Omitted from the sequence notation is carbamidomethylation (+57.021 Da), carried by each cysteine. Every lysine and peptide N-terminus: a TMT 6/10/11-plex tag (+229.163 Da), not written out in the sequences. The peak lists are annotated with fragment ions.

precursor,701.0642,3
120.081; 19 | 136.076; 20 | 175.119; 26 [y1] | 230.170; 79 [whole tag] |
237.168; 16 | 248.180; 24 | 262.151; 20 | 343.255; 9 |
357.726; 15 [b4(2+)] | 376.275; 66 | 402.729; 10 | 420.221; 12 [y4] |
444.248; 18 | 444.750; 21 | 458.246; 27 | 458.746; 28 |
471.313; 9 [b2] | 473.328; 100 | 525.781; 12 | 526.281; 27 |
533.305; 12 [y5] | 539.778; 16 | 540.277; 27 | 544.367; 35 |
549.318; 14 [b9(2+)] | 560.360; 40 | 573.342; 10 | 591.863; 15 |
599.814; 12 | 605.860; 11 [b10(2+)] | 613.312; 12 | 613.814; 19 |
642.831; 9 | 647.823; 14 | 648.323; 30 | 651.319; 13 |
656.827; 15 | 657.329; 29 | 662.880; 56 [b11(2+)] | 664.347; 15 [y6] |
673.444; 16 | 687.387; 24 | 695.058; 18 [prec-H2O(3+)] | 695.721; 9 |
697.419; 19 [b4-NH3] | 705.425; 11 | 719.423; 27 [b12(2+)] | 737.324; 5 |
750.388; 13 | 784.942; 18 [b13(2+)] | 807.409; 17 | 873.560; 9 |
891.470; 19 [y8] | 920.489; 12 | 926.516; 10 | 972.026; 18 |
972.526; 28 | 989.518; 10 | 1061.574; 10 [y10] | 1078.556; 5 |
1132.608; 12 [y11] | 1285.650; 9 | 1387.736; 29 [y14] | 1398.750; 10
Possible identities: {"QISRPSAAGINLMIGSTR": "strong, 95%"}
PTMs: only the fixed ones
Explained intensity: 30%
Backbone bonds with an ion: 11 of 17
Protein match: ATP-dependent RNA helicase A (DHX9, Q08211)
Taxon: Homo sapiens
Stretches of unproven order: Q1-I2, S3-R4, P5-A7, G15-T17
Likely co-fragmented peptide: RESGQQYFSIISPK/3 at m/z 700.06, with 376.275 y1, 473.328 y2, 560.360 y3, 673.444 y4, 873.560 y6, 1078.556 b7

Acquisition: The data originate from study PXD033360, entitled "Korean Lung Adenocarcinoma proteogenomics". Sample source (organism): Homo sapiens. Recorded for this sample: material: lung tissue; clinical group: never-smoker lung adenocarcinoma without EGFR or ALK alteration; extract: tryptic peptides, high-pH reversed-phase fraction, global proteome; fraction: 11. Cleavage enzyme: trypsin. Acquired on Q Exactive with HCD.